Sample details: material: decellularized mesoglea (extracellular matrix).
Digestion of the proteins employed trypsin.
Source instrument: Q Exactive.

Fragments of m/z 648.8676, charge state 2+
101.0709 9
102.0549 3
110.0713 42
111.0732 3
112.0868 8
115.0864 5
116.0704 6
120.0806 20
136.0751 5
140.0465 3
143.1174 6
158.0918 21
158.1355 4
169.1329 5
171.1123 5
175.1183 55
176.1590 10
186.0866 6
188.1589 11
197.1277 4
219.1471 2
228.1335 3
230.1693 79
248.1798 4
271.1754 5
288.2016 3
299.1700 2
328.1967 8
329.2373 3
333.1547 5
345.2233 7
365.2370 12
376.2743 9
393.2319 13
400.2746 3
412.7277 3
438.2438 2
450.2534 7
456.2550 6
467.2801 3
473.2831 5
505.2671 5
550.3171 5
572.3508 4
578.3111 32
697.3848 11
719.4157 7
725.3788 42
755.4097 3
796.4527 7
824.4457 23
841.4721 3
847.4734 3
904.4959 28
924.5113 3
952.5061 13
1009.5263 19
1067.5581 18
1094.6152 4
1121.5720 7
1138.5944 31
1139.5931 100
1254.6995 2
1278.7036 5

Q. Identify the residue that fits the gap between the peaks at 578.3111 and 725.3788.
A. Measured gap 147.0677 versus residue mass 147.0684: a match to phenylalanine (F).

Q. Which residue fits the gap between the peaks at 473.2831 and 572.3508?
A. Measured gap 99.0677 versus residue mass 99.0684: a match to valine (V).

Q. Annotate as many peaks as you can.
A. {"y1 +R": 175.12, "y2 +L": 288.20, "y3 +G": 345.22, "y4 +Q": 473.28, "y5 +V": 572.35, "y6 +F": 719.42, "y7 +Q": 847.47, "y8 +G": 904.50, "b1 +[TMT6plex]-Y": 393.23, "b2 +G": 450.25, "b3 +Q": 578.31, "b4 +F": 725.38, "b5 +V": 824.45, "b6 +Q": 952.51, "b7 +G": 1009.53, "y1-17": 158.09, "y2-17": 271.18, "y3-17": 328.20, "y4-17": 456.26, "a1": 365.24, "a3": 550.32, "a4": 697.38, "a5": 796.45, "a6": 924.51, "GL-28 internal": 143.12, "GL internal": 171.11, "GQ internal": 186.09, "VQ internal": 228.13, "QGL internal": 299.17, "GQF internal": 333.15, "immonium Q": 101.07, "immonium R-17": 112.09, "immonium F": 120.08, "immonium Y": 136.08, "whole tag": 230.17}

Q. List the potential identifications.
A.
  [TMT6plex]-YGQFVQGLR, probability 99%

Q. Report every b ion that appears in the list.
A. b1, b2, b3, b4, b5, b6 and b7.